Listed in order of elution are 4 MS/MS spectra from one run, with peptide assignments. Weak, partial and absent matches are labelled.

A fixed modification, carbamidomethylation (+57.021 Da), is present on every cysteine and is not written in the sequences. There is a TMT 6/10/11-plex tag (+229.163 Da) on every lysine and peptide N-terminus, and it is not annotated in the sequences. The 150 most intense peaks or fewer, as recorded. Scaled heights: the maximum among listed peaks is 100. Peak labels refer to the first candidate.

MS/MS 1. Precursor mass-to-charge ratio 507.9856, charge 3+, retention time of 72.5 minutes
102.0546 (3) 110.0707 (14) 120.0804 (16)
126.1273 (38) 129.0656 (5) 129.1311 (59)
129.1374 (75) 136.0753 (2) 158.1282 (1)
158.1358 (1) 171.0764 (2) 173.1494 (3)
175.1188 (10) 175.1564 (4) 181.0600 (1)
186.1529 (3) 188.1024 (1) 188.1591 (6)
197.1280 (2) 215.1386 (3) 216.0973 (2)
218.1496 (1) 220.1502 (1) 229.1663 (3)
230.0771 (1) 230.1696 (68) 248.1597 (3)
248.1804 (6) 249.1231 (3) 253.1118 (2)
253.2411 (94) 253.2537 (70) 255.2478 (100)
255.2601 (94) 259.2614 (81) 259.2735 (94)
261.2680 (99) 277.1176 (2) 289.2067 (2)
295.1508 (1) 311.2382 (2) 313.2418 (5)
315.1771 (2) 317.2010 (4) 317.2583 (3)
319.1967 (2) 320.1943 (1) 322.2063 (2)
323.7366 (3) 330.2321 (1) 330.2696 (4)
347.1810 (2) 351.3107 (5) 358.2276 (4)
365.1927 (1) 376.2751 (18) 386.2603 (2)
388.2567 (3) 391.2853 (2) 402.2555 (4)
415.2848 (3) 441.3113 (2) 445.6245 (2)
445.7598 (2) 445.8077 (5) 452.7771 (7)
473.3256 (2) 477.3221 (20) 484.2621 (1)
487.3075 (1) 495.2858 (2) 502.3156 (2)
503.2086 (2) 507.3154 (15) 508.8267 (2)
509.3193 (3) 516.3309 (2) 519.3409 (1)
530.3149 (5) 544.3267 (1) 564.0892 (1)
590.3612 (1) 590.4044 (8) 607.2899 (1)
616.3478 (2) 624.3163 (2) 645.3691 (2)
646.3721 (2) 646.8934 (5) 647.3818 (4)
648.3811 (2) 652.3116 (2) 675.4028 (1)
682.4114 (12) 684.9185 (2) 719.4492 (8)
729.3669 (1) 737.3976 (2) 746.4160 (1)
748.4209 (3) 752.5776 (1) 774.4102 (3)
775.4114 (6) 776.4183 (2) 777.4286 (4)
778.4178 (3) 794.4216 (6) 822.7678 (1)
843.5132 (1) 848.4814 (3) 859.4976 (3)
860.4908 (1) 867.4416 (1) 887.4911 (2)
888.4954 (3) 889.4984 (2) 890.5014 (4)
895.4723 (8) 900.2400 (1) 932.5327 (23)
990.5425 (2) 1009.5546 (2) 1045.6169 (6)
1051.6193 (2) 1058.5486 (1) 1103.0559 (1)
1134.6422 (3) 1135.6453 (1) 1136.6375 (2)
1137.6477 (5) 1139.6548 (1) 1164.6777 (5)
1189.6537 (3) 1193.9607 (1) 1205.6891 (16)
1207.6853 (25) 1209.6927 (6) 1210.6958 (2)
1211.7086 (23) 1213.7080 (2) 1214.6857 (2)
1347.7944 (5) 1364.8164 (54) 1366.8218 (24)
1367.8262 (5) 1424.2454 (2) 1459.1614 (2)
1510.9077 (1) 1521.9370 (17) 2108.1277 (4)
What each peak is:
376.2751: y1 +K
477.3221: y2 +T
590.4044: y3 +I
719.4492: y4 +E
848.4814: y5 +E
317.2010: b1 +S
402.2555: b3²⁺ +KE
932.5327: b4 +E
1045.6169: b5 +I
289.2067: a1
502.3156: p-NH3³⁺
1521.9370: p
102.0546: E immonium
230.1696: tag ion
126.1273: reporter
129.1311: reporter
129.1374: reporter
Top candidate: SKEEITK
ID confidence: fairly confident, 85%

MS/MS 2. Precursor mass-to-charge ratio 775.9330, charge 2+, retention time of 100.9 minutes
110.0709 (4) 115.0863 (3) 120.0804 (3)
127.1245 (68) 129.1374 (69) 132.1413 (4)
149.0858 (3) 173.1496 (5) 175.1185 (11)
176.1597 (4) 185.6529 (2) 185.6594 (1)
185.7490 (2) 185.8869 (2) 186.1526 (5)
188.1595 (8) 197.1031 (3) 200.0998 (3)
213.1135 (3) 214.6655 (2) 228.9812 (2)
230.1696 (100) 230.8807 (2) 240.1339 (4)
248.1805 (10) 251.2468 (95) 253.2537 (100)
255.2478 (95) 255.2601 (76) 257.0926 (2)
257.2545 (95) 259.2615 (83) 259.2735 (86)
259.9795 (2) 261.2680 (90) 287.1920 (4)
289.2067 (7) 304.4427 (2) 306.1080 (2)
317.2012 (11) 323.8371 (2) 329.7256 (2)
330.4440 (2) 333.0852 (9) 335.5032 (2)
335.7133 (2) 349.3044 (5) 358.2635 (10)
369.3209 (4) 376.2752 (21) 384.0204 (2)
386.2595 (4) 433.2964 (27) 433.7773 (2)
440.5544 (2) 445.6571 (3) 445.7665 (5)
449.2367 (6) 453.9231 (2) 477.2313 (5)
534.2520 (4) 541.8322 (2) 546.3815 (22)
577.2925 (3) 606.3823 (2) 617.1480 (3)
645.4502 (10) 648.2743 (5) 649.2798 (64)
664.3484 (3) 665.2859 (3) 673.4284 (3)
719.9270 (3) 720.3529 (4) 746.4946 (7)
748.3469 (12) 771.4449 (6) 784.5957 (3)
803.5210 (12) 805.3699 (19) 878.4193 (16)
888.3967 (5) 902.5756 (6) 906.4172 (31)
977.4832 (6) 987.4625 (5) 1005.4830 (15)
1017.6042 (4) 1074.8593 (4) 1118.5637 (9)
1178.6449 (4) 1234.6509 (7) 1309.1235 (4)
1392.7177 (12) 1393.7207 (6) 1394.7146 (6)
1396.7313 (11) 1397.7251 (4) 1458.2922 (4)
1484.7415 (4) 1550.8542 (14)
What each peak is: no ion series assigned
Top candidate: unassigned

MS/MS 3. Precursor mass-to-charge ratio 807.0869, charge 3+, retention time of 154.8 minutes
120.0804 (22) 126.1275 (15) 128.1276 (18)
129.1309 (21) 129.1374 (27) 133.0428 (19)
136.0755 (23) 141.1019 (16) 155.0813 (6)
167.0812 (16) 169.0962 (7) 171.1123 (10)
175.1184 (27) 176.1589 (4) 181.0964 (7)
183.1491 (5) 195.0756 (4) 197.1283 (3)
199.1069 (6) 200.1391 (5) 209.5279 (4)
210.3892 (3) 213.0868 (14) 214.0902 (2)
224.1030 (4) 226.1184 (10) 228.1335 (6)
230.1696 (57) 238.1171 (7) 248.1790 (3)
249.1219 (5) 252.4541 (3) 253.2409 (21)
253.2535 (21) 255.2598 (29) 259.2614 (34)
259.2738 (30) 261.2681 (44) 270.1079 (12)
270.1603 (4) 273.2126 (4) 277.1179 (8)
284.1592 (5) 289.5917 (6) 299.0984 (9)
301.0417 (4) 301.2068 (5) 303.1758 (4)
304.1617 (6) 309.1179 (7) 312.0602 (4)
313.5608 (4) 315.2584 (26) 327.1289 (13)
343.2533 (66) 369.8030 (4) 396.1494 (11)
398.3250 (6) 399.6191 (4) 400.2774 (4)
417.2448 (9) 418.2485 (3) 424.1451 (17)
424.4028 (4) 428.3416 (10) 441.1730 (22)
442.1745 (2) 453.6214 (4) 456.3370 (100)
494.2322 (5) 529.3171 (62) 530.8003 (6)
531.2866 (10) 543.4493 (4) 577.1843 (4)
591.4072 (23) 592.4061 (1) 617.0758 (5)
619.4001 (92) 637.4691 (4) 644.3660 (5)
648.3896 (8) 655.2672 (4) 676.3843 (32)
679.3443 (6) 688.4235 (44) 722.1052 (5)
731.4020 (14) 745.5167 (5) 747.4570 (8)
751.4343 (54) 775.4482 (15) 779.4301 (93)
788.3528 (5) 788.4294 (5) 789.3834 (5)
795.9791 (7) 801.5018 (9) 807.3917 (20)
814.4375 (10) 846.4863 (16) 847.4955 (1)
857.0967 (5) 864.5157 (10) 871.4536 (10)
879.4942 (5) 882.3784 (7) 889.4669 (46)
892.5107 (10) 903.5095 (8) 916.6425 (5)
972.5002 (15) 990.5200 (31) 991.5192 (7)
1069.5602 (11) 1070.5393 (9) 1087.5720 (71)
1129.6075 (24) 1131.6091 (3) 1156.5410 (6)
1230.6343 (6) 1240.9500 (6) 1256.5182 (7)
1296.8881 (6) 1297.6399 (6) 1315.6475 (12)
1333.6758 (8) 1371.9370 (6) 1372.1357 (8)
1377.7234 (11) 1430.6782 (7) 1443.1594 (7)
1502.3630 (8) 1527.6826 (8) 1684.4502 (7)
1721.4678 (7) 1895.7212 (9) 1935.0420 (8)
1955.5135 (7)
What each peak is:
175.1184: y1 +R
304.1617: y2 +E
417.2448: y3 +L
531.2866: y4 +N
644.3660: y5 +L
731.4020: y6 +S
889.4669: y8 +GT
990.5200: y9 +T
1087.5720: y10 +P
1315.6475: y13 +GGN
1430.6782: y14 +N(deam)
343.2533: b1 +I
456.3370: b2 +L
619.4001: b3 +Y
779.4301: b4 +C
892.5107: b5 +I
814.4375: y7-H2O
871.4536: y8-H2O
972.5002: y9-H2O
1069.5602: y10-H2O
1070.5393: y10-NH3
1297.6399: y13-H2O
315.2584: a1
428.3416: a2
591.4072: a3
751.4343: a4
864.5157: a5
171.1123: int(PT-CO)
181.0964: int(PT-H2O)
199.1069: int(PT)
200.1391: int(LN-CO)
213.0868: int(PN(deam))
228.1335: int(LN)
270.1079: int(PN(deam)G)
327.1289: int(PN(deam)GG)
441.1730: int(PN(deam)GGN)
133.0428: C(cam) immonium
136.0755: Y immonium
230.1696: tag ion
126.1275: reporter
128.1276: reporter
129.1309: reporter
129.1374: reporter
214.0902: int(PN(deam))+i
418.2485: y3+i
442.1745: int(PN(deam)GGN)+i
592.4061: a3+i
991.5192: y9+i
Top candidate: ILYCIPN(deam)GGNPTGTSLNLER
ID confidence: fairly confident, 85%

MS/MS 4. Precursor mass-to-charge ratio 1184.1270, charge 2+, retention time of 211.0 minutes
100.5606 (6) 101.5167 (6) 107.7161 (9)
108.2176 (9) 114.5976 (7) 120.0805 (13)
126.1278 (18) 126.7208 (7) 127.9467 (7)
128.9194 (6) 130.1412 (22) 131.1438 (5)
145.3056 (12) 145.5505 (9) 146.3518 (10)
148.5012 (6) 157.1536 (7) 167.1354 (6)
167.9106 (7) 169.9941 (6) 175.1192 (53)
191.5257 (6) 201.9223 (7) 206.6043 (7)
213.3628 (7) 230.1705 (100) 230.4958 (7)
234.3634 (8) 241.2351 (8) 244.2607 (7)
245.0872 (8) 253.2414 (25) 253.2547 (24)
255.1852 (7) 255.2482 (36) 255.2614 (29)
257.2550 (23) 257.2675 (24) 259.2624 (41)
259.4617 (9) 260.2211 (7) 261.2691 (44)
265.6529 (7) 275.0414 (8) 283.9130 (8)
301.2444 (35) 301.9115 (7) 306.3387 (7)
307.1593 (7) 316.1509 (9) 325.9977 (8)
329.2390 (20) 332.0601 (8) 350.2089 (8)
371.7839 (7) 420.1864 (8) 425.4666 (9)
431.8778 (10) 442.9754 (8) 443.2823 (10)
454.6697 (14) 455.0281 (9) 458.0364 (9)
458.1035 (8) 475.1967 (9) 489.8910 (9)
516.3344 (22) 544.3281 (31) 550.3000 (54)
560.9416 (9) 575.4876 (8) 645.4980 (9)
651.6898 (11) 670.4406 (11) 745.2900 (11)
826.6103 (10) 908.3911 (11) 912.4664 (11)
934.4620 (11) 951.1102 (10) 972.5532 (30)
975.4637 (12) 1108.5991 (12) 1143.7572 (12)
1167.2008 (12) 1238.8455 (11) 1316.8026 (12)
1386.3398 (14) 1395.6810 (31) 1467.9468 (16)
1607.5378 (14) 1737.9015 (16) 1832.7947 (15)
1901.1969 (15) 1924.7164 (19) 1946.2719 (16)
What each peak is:
175.1192: y1 +R
550.3000: y4 +LFN(deam)
1395.6810: y11
912.4664: y15²⁺
329.2390: b1 +V
443.2823: b2 +N
544.3281: b3 +T
972.5532: b7
420.1864: y3-NH3
301.2444: a1
516.3344: a3
316.1509: int(SID)
120.0805: F immonium
230.1705: tag ion
126.1278: reporter
130.1412: reporter
131.1438: reporter
Top candidate: VNTLSIDVQQEFVDLFN(deam)R
ID confidence: doubtful, 35%

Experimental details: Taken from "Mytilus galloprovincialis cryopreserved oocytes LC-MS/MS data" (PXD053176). The biological source of the sample is Mytilus galloprovincialis. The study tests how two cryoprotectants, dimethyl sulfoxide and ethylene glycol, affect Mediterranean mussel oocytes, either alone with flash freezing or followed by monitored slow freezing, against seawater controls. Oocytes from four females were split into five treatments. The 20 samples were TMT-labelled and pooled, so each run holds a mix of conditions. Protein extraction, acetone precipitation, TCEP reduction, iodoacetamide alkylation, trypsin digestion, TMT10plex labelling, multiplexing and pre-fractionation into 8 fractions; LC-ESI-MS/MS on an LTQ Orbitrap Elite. Conditions of this sample: material: oocytes; multiplexed conditions: seawater control, DMSO 1.5 M, ethylene glycol 1.5 M, each cryoprotectant with flash freezing or monitored slow freezing; fraction: 5. Digested with trypsin. Instrument for these spectra: LTQ Orbitrap Elite.